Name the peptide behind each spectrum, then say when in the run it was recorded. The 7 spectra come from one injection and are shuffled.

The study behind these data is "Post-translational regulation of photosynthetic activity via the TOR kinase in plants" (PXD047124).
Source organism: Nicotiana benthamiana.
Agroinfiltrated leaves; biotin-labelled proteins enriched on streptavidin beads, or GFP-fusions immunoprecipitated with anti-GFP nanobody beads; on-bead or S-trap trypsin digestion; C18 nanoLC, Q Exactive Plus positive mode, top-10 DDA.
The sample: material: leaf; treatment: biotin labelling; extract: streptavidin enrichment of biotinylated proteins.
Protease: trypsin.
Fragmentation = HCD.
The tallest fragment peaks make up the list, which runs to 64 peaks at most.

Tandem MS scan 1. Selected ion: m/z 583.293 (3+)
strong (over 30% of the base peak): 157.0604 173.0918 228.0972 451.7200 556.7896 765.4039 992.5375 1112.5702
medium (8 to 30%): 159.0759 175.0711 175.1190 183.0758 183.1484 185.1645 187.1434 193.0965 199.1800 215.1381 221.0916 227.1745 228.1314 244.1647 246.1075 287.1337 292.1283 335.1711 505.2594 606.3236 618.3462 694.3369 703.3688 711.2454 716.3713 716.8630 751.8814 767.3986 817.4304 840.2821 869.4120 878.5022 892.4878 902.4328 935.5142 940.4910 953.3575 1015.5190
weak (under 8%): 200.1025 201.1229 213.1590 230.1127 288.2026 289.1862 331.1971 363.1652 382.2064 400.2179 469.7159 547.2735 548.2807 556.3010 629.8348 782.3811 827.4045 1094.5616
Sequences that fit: {"SSAAGYVPIHAFSESPK": "99%"}
Fragment annotation: 244.1647: y2, 331.1971: y3, 547.2735: y5, 694.3369: y6, 902.4328: y8, 451.7200: y8^2, 1015.5190: y9, 1112.5702: y10, 556.7896: y10^2, 606.3236: y11^2, 716.3713: y13^2, 751.8814: y14^2, 175.0711: b2, 246.1075: b3, 1094.5616: y10-H2O, 548.2807: y10-NH3^2, 157.0604: b2-H2O, 228.0972: b3-H2O, 159.0759: internal-SA, 193.0965: internal-GY-CO, 200.1025: internal-AAG, 221.0916: internal-GY, 230.1127: internal-SAA, 287.1337: internal-SAAG, 292.1283: internal-AGY, 363.1652: internal-AAGY
Recorded at 25.3 min

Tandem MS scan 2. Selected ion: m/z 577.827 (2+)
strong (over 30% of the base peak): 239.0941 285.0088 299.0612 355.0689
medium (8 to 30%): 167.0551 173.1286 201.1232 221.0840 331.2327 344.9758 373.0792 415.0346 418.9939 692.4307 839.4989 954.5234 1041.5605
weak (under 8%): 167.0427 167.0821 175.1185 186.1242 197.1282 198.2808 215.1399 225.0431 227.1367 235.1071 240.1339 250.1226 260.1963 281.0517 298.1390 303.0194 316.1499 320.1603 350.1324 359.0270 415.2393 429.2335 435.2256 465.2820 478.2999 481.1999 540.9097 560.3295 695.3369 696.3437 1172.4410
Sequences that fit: {"LSDFLTFALK": "99%"}
Fragment annotation: 260.1963: y2, 331.2327: y3, 478.2999: y4, 692.4307: y6, 839.4989: y7, 954.5234: y8, 1041.5605: y9, 201.1232: b2, 316.1499: b3, 298.1390: b3-H2O, 173.1286: a2, 320.1603: internal-TFA, 350.1324: internal-SDF
Recorded at 41.7 min

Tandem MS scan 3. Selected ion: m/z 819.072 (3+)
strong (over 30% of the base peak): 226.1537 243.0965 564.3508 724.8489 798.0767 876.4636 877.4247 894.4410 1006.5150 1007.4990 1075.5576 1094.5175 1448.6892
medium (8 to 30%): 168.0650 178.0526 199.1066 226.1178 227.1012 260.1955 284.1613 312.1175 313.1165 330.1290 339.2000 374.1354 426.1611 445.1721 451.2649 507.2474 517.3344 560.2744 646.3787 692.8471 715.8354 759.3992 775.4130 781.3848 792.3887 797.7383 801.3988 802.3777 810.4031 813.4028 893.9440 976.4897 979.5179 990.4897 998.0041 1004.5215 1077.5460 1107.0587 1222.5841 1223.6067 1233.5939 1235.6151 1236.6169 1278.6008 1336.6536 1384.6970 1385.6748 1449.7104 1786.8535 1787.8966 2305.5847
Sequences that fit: {"(ac)-AESNPKPQLPEM(ox)AQTEEEKLK": "99%"}
Fragment annotation: 260.1955: y2, 517.3344: y4, 646.3787: y5, 775.4130: y6, 876.4636: y7, 1004.5215: y8, 1075.5576: y9, 1222.5841: y10, 1448.6892: y12, 724.8489: y12^2, 781.3848: y13^2, 1786.8535: y15, 893.9440: y15^2, 1006.5150: y17^2, 1107.0587: y19^2, 243.0965: b2, 330.1290: b3, 894.4410: b8, 1007.4990: b9, 1233.5939: b11, 1384.6970: y12-CH4SO, 692.8471: y12-CH4SO^2, 715.8354: y12-H2O^2, 998.0041: y17-NH3^2, 312.1175: b3-H2O, 426.1611: b4-H2O, 990.4897: b9-NH3, 979.5179: a9, 797.7383: prec-CH4SO^3, 813.4028: prec-NH3^3, 199.1066: internal-PE-CO, 226.1178: internal-PQ, 226.1537: internal-PK, 227.1012: internal-PE, 339.2000: internal-PQL, 374.1354: internal-PEM(ox), 445.1721: internal-PEM(ox)A, 451.2649: internal-PKPQ, 564.3508: internal-PKPQL, 798.0767: prec-CH4SO^3 M+1
Recorded at 23.0 min

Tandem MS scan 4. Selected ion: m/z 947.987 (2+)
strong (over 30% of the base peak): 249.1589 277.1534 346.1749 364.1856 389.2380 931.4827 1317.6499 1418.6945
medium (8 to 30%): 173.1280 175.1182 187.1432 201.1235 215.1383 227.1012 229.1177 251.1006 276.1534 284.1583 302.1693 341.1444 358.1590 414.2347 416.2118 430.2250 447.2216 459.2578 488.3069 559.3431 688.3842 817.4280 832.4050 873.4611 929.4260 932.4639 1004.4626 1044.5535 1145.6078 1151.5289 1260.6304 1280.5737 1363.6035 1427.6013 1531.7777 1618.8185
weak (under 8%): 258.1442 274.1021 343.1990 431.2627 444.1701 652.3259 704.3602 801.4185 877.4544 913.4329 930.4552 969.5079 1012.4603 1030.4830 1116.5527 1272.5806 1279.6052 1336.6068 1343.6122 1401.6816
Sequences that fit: {"LYSITGDTLNEEAVLEK": "99%"}
Fragment annotation: 276.1534: y2, 389.2380: y3, 488.3069: y4, 559.3431: y5, 688.3842: y6, 817.4280: y7, 1044.5535: y9, 1145.6078: y10, 1260.6304: y11, 1317.6499: y12, 1418.6945: y13, 1531.7777: y14, 1618.8185: y15, 277.1534: b2, 364.1856: b3, 258.1442: y2-H2O, 1401.6816: y13-NH3, 346.1749: b3-H2O, 459.2578: b4-H2O, 249.1589: a2, 173.1280: internal-SI-CO, 187.1432: internal-IT-CO, 201.1235: internal-SI, 215.1383: internal-IT, 251.1006: internal-YS, 274.1021: internal-TGD, 284.1583: internal-SIT-H2O, 302.1693: internal-SIT, 444.1701: internal-NEEA
Recorded at 35.0 min

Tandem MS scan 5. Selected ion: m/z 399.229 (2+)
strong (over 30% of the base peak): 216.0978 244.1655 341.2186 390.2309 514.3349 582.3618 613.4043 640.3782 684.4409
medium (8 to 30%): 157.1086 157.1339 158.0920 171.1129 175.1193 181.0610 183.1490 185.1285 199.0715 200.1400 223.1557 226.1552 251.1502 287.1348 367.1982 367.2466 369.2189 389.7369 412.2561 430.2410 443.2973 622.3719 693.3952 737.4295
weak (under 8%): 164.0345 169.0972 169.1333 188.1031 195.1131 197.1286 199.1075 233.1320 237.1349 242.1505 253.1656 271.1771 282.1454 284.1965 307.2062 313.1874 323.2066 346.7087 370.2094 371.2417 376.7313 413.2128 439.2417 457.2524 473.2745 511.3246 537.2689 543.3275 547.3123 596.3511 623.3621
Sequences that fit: {"SQAVAPPK": "99%"}
Fragment annotation: 244.1655: y2, 341.2186: y3, 412.2561: y4, 511.3246: y5, 582.3618: y6, 216.0978: b2, 287.1348: b3, 226.1552: y2-H2O, 323.2066: y3-H2O, 693.3952: y7-NH3, 199.0715: b2-NH3, 537.2689: b6-NH3, 188.1031: a2, 242.1505: internal-AVA, 370.2094: internal-QAVA
Another precursor seems to contribute: AIVAAKPK, 2+, precursor 399.27. Ions: 185.1285: b2, 284.1965: b3, 443.2973: y4, 514.3349: y5, 613.4043: y6
Recorded at 9.8 min

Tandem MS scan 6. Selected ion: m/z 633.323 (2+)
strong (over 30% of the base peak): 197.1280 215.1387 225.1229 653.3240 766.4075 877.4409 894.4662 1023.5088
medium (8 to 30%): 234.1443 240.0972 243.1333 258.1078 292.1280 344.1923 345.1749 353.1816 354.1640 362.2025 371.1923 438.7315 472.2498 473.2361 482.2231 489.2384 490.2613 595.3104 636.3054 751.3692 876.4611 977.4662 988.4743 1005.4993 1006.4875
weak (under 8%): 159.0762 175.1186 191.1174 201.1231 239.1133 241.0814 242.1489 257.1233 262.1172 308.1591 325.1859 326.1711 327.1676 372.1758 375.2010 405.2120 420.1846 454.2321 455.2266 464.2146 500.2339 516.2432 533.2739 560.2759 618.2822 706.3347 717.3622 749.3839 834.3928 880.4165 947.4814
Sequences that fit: {"ELEQLYQQSK": "99%"}
Fragment annotation: 234.1443: y2, 362.2025: y3, 490.2613: y4, 653.3240: y5, 327.1676: y5^2, 766.4075: y6, 894.4662: y7, 1023.5088: y8, 243.1333: b2, 372.1758: b3, 500.2339: b4, 344.1923: y3-H2O, 345.1749: y3-NH3, 472.2498: y4-H2O, 473.2361: y4-NH3, 749.3839: y6-NH3, 876.4611: y7-H2O, 877.4409: y7-NH3, 438.7315: y7-H2O^2, 1005.4993: y8-H2O, 1006.4875: y8-NH3, 225.1229: b2-H2O, 354.1640: b3-H2O, 482.2231: b4-H2O, 595.3104: b5-H2O, 215.1387: a2, 240.0972: internal-EQ-H2O, 242.1489: internal-QL, 257.1233: internal-QQ, 258.1078: internal-EQ, 292.1280: internal-YQ, 353.1816: internal-LEQ-H2O, 371.1923: internal-LEQ, 405.2120: internal-QLY, 420.1846: internal-YQQ, 533.2739: internal-QLYQ
Recorded at 19.1 min

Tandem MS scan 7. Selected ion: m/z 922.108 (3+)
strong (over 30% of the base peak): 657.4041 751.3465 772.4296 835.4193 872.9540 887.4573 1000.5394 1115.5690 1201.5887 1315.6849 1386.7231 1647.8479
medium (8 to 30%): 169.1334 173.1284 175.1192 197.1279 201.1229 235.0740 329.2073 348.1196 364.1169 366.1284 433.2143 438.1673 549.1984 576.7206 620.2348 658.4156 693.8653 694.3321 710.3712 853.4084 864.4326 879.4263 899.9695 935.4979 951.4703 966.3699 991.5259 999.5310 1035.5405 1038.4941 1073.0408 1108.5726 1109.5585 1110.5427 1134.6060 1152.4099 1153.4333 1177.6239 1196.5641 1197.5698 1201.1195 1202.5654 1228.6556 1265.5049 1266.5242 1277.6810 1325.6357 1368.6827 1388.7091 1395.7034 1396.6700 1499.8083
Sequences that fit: {"M(ox)SEGQAM(ox)QAGELIASLDLDDPSAVRK": "99%"}
Fragment annotation: 657.4041: y6, 329.2073: y6^2, 772.4296: y7, 887.4573: y8, 1000.5394: y9, 1115.5690: y10, 1228.6556: y11, 1315.6849: y12, 1386.7231: y13, 693.8653: y13^2, 1499.8083: y14, 899.9695: y17^2, 935.4979: y18^2, 999.5310: y19^2, 1073.0408: y20^2, 1108.5726: y21^2, 1201.1195: y23^2, 235.0740: b2, 364.1169: b3, 549.1984: b5, 620.2348: b6, 966.3699: b9, 1265.5049: b12, 173.1284: internal-SL-CO, 201.1229: internal-SL
Recorded at 37.1 min